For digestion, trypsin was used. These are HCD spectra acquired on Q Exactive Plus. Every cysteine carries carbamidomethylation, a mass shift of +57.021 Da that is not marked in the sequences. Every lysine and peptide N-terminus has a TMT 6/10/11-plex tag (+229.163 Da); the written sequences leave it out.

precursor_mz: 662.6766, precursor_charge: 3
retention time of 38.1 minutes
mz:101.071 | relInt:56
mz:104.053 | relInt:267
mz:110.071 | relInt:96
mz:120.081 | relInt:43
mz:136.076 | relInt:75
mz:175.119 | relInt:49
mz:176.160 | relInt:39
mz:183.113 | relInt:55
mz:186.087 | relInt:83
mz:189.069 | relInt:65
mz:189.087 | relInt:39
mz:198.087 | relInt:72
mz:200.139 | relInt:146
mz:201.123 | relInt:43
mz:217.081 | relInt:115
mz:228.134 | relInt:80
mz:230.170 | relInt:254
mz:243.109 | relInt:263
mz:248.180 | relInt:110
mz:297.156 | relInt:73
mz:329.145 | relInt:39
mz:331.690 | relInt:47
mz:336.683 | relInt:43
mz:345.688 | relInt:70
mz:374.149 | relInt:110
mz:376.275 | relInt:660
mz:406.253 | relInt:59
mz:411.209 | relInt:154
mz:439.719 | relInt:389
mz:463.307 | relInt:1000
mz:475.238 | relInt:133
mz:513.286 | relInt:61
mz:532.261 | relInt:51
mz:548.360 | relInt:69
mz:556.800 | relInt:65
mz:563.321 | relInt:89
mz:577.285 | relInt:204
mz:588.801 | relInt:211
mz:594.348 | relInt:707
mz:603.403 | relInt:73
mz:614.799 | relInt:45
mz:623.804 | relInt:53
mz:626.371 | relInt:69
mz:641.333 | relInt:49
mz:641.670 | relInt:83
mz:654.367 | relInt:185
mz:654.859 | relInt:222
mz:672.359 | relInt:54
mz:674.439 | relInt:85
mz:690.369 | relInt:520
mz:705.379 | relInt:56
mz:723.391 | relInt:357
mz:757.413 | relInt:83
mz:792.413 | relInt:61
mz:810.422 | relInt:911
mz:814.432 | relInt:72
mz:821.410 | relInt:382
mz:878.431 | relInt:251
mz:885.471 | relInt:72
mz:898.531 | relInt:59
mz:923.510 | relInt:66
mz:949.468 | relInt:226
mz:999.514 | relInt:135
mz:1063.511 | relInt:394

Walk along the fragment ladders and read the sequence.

For the precursor at m/z 662.6766 in charge state 3+, the neutral mass is 1985.008 Da.

y series, read from the C-terminus, beginning at water plus a proton (19.018):
y1 376.275: +357.257 = K(+229.16)
y2 463.307: +87.032 = S
y3 594.348: +131.041 = M
y4 723.391: +129.043 = E
y5 810.422: +87.031 = S
y6 923.510: +113.088 = L/I
Intact peptide (MH+) less the final y ion: 1062.51 = unidentified residues

b ladder, starting at 1.007 for a proton, read from the N-terminus:
b? 577.285: +576.278 = unidentified residues
b? 690.369: +113.084 = L/I
b? 821.410: +131.041 = M
b? 878.431: +57.021 = G
b? 949.468: +71.037 = A
b? 1063.511: +114.043 = N

These singly charged ions give only part of the sequence: [576.278]LMGANLSEMSK. L is written for L/I.

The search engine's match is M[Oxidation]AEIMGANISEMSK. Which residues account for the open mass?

The gap of 576.278 is [TMT6plex]-M[Oxidation]AE, calculated 576.278.
The peptide's calculated mass is 1985.004 Da.

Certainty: 99%
Labelled peaks: 376.28 -> y1, 463.31 -> y2, 594.35 -> y3, 723.39 -> y4, 810.42 -> y5, 923.51 -> y6, 577.29 -> b3, 690.37 -> b4, 821.41 -> b5, 878.43 -> b6, 949.47 -> b7, 1063.51 -> b8, 705.38 -> y4-18, 792.41 -> y5-18, 513.29 -> b3-64, 626.37 -> b4-64, 672.36 -> b4-18, 757.41 -> b5-64, 814.43 -> b6-64, 885.47 -> b7-64, 999.51 -> b8-64, 183.11 -> internal IS-18, 186.09 -> internal AN, 189.07 -> internal MG, 189.09 -> internal SE-28, 200.14 -> internal NI-28, 201.12 -> internal IS, 217.08 -> internal SE, 228.13 -> internal NI, 243.11 -> internal GAN, 374.15 -> internal MGAN, 104.05 -> immonium M, 230.17 -> tag ion